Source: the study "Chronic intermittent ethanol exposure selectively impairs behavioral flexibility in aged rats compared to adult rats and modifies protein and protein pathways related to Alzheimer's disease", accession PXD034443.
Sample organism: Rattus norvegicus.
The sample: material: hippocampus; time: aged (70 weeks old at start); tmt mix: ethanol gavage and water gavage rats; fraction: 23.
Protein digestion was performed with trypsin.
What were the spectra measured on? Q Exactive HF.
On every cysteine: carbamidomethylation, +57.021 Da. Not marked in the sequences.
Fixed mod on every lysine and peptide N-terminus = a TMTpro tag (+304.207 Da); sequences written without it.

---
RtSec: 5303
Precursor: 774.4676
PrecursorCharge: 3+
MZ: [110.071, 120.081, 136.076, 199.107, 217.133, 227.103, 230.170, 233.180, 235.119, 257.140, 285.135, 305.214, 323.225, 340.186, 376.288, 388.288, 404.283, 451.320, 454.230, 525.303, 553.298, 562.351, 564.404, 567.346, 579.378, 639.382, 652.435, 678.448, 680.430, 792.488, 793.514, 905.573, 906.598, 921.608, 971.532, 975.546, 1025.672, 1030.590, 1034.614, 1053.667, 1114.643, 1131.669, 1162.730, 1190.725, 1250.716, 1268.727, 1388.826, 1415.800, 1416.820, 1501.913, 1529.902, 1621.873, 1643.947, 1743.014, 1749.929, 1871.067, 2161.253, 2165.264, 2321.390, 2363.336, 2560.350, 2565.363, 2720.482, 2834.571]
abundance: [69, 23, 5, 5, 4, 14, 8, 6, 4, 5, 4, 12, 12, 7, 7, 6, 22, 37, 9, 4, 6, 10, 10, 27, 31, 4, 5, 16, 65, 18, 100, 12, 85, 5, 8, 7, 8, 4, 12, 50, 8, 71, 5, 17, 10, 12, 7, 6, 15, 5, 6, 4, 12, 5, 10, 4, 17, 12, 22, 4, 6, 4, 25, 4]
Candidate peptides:
- VYIIIFHPELNVQK - 0.99
Modifications: only the fixed ones | Chemical formula: C99[13C]14H179N21[15N]4O26 | Calculated mass: 2320.3804 Da | Error: +0.2 ppm | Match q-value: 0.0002 | Precursor neutral mass: 2320.381 Da
Labelled peaks:
- 793.514: b4
- 906.598: b5
- 1131.669: y7
- 110.071: immonium H
- 680.430: b3
- 1053.667: b6
- 451.320: y1
- 579.378: y2
- 567.346: b2
- 120.081: immonium F
- 2321.390: precursor
- 404.283: b1
- 792.488: y4
- 1190.725: b7
- 678.448: y3
- 1416.820: b9
- 227.103: internal PE
- 305.214: whole tag
- 1643.947: b11
- 1034.614: y6
- 905.573: y5
- 1268.727: y8
- 562.351: y2-NH3
- 1250.716: y8-H2O
- 454.230: internal PELN
- 1025.672: a6
- 1114.643: y7-NH3
- 340.186: internal PEL
- 1388.826: a9
- 376.288: a1
- 553.298: internal PELNV
- 1415.800: y9
- 1529.902: b10
- 257.140: internal FH-CO
- 1501.913: a10
- 1743.014: b12
- 652.435: a3
- 199.107: internal PE-CO
- 136.076: immonium Y
- 1162.730: a7
- 285.135: internal FH
- 1871.067: b13
- 235.119: internal HP